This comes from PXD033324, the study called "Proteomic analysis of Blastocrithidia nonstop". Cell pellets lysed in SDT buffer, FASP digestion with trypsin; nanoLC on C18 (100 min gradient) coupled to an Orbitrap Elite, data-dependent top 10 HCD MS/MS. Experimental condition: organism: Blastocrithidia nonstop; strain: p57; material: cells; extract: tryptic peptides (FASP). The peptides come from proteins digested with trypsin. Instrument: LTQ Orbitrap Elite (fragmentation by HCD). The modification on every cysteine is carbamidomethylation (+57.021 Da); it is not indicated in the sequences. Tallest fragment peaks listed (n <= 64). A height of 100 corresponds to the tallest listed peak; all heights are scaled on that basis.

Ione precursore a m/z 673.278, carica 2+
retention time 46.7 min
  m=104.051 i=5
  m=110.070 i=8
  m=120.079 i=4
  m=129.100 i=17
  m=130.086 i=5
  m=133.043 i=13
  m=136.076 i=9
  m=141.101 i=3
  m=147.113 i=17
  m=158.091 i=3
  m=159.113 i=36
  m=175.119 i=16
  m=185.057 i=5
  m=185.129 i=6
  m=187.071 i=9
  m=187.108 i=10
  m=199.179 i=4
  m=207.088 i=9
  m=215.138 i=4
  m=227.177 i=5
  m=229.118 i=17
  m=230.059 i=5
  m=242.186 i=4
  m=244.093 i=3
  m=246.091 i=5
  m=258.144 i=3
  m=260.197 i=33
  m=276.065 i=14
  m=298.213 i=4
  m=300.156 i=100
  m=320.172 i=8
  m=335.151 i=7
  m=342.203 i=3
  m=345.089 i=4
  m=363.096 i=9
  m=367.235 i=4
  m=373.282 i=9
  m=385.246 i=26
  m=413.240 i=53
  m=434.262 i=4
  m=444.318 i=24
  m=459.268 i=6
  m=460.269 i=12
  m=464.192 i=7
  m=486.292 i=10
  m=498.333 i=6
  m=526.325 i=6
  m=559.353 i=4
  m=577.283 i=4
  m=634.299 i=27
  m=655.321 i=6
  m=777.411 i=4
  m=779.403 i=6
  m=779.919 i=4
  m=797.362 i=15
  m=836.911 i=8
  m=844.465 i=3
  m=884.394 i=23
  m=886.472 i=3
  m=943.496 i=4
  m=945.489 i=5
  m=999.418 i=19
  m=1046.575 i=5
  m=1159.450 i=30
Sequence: SVCDSYGIECR [99%]
Modified residues: only the fixed ones | Chemical formula: C53H84N16O21S2 | Theoretical neutral mass: 1344.5438 Da | Share of listed intensity explained: 44% | Order taken from the database: S1-V2, G7-I8
Assigned peaks:
  m=104.051 i=5 "?"
  m=110.070 i=8 "?"
  m=120.079 i=4 "?"
  m=129.100 i=17 "?"
  m=130.086 i=5 "?"
  m=133.043 i=13 "immonium C(cam)"
  m=136.076 i=9 "immonium Y"
  m=141.101 i=3 "?"
  m=147.113 i=17 "?"
  m=158.091 i=3 "y1-NH3"
  m=159.113 i=36 "a2"
  m=175.119 i=16 "y1"
  m=185.057 i=5 "?"
  m=185.129 i=6 "?"
  m=187.071 i=9 "?"
  m=187.108 i=10 "b2"
  m=199.179 i=4 "?"
  m=207.088 i=9 "?"
  m=215.138 i=4 "?"
  m=227.177 i=5 "?"
  m=229.118 i=17 "?"
  m=230.059 i=5 "?"
  m=242.186 i=4 "?"
  m=244.093 i=3 "?"
  m=246.091 i=5 "?"
  m=258.144 i=3 "?"
  m=260.197 i=33 "?"
  m=276.065 i=14 "?"
  m=298.213 i=4 "?"
  m=300.156 i=100 "internal GIE"
  m=320.172 i=8 "?"
  m=335.151 i=7 "y2"
  m=342.203 i=3 "?"
  m=345.089 i=4 "internal CDS-H2O"
  m=363.096 i=9 "internal CDS"
  m=367.235 i=4 "?"
  m=373.282 i=9 "?"
  m=385.246 i=26 "?"
  m=413.240 i=53 "?"
  m=434.262 i=4 "?"
  m=444.318 i=24 "?"
  m=459.268 i=6 "?"
  m=460.269 i=12 "?"
  m=464.192 i=7 "y3"
  m=486.292 i=10 "?"
  m=498.333 i=6 "?"
  m=526.325 i=6 "?"
  m=559.353 i=4 "?"
  m=577.283 i=4 "?"
  m=634.299 i=27 "y5"
  m=655.321 i=6 "?"
  m=777.411 i=4 "?"
  m=779.403 i=6 "?"
  m=779.919 i=4 "?"
  m=797.362 i=15 "y6"
  m=836.911 i=8 "?"
  m=844.465 i=3 "?"
  m=884.394 i=23 "y7"
  m=886.472 i=3 "?"
  m=943.496 i=4 "?"
  m=945.489 i=5 "?"
  m=999.418 i=19 "y8"
  m=1046.575 i=5 "?"
  m=1159.450 i=30 "y9"